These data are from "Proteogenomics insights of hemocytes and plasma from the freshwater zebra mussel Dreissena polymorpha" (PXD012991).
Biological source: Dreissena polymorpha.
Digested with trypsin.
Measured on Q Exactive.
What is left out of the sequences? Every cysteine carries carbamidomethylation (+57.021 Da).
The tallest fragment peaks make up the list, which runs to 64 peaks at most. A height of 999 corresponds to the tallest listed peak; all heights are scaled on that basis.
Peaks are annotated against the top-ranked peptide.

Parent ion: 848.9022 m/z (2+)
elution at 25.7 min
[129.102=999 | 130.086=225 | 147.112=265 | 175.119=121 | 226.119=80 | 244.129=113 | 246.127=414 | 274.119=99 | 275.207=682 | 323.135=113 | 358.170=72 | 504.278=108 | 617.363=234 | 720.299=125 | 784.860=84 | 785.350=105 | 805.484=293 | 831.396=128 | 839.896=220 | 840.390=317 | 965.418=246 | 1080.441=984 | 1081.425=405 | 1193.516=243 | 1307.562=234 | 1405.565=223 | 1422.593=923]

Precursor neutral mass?
1695.790 Da, found by subtracting 1.00728 from the m/z and multiplying the difference by 2.

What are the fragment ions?
147.11 [y(1)] | 275.21 [y(2)] | 504.28 [y(4)] | 617.36 [y(5)] | 274.12 [b(2)] | 965.42 [b(7)] | 1080.44 [b(8)] | 1193.52 [b(9)] | 1307.56 [b(10)] | 1422.59 [b(11)] | 129.10 [y(1)-H2O] | 130.09 [y(1)-NH3] | 1405.57 [b(11)-NH3] | 246.13 [a(2)] | 839.90 [precursor-H2O(2+)] | 840.39 [precursor-NH3(2+)] | 244.13 [internal-DK] | 358.17 [internal-NDK]

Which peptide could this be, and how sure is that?
CLQDRYEDINDKK
ID confidence: firm, 99%

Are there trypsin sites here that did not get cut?
2; cleavage was missed after R5 and K12.

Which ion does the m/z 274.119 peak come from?
The m/z 274.119 peak is b(2), meaning the first 2 residues (CL), charge 1+.

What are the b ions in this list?
b2, b7, b8, b9, b10 and b11.

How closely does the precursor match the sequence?
Taking 848.9016 as the calculated m/z, the error equals +0.7 ppm.